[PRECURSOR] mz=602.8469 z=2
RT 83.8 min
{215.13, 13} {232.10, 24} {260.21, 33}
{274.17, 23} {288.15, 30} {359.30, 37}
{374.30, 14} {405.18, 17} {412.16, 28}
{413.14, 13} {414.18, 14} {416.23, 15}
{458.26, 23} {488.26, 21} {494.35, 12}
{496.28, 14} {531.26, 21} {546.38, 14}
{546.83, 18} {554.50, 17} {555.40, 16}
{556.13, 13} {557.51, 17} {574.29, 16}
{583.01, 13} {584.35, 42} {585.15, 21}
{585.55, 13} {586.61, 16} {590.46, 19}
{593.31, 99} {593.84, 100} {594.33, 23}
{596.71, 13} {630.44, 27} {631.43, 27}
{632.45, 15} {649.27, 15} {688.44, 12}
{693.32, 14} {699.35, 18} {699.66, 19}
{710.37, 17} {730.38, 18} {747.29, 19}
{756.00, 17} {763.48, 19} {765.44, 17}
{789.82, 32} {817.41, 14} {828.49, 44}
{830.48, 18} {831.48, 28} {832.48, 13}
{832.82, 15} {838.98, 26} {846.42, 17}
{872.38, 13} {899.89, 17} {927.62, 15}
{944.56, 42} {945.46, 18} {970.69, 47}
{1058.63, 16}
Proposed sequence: FSAAEQLVVLK
Match probability: 0.99
Modified residues: none; Share of listed intensity explained: 29%; Bonds covered: 7 of 10; Measured neutral mass: 1203.679 Da
Fragment ions:
y2+: 260.21
b3-H2O+: 288.15
y3+: 359.30
y4+: 458.26
b5-H2O+: 488.26
precursor-H2O++: 593.84
y6+: 699.66
b7-NH3+: 730.38
b7+: 747.29
y7+: 828.49
b8+: 846.42
y9+: 970.69
b10+: 1058.63

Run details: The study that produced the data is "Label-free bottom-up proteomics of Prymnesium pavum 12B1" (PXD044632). Biological source: Prymnesium parvum. Recorded for this sample: strain: 12B1; material: lyophilized cell pellet; extract: tryptic peptides (urea/SDS lysate). Digest: trypsin. Fragmentation was carried out by CID, with Orbitrap Fusion as the instrument. Fragments were measured at unit resolution, so match them within 0.5 m/z.